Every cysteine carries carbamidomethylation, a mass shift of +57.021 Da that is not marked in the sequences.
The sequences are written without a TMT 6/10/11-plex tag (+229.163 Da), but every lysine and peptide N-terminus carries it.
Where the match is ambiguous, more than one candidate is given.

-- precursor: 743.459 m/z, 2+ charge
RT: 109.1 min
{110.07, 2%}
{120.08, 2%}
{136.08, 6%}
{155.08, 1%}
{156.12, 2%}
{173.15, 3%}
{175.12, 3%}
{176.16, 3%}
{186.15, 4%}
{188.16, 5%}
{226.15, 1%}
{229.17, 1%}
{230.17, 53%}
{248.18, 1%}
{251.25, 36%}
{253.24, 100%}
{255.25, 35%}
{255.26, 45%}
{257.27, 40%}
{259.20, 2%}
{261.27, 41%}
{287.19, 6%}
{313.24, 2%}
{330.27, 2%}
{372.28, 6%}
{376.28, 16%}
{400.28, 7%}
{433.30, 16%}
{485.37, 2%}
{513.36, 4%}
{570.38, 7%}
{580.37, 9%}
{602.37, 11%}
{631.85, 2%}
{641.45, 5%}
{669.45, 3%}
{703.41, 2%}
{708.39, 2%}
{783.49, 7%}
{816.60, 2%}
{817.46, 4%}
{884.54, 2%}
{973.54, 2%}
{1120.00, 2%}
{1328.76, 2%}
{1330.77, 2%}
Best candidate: GLLGVNTPEK 99%
Molecular formula: C61[13C]8H118N14[15N]2O19
Cleavages seen: 8 of 9
Neutral mass: 1484.903 Da
Cleavage: one end was not made by the enzyme
Stretches of unproven order: P8-E9
Peaks accounted for: 376.28: y1, 602.37: y3, 703.41: y4, 817.46: y5, 973.54: y7, 287.19: b1, 400.28: b2, 513.36: b3, 570.38: b4, 669.45: b5, 783.49: b6, 884.54: b7, 259.20: a1, 372.28: a2, 485.37: a3, 641.45: a5, 230.17: tag ion

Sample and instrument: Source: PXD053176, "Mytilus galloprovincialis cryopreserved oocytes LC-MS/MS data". Derived from Mytilus galloprovincialis. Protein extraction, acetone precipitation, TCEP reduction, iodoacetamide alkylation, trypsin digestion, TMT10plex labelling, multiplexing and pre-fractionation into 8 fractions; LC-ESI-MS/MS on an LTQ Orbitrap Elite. The sample: material: oocytes; multiplexed conditions: seawater control, DMSO 1.5 M, ethylene glycol 1.5 M, each cryoprotectant with flash freezing or monitored slow freezing; fraction: 6. Protease: trypsin. Analysis was carried out on LTQ Orbitrap Elite.